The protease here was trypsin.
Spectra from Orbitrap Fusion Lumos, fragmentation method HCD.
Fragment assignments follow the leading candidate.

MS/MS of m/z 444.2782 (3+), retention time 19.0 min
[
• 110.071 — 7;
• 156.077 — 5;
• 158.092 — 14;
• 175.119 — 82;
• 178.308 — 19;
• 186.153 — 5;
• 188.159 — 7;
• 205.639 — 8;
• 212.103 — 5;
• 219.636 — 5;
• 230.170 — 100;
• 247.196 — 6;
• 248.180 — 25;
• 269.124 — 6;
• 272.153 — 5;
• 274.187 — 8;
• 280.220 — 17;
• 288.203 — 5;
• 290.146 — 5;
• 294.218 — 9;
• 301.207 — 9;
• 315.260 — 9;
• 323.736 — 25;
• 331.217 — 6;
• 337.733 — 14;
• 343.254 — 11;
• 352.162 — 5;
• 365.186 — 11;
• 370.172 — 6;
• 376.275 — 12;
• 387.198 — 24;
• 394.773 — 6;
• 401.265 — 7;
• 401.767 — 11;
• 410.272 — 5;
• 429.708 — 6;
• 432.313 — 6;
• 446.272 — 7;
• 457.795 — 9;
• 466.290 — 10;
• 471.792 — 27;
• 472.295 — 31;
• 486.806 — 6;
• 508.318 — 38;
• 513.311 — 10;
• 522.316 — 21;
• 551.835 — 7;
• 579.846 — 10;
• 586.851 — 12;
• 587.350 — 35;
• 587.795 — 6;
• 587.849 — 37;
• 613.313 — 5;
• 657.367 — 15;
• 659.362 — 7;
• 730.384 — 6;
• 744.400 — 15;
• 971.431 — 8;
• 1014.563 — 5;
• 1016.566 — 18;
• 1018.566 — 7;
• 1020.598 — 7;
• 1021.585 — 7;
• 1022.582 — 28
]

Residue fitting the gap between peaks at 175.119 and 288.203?
The step is 113.084; leucine or isoleucine (L/I) has residue mass 113.084 and matches it.

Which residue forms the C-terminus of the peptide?
Residue: arginine (R).

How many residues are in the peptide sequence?
The peptide has 8 residues.

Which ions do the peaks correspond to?
y1 at 175.119, y2 at 288.203, y4 at 446.272, y6 at 657.367, y7 at 744.400, b1^2 at 294.218, b2^2 at 337.733, b5^2 at 471.792, b6^2 at 522.316, y1-NH3 at 158.092, b6-H2O^2 at 513.311, internal-PNG at 269.124, internal-PNGT at 370.172, cleaved tag at 230.170, b5^2 isotope at 472.295

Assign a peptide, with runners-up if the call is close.
(tmt)-K(tmt)SPNGTIR
Confidence: very high
Not ruled out: -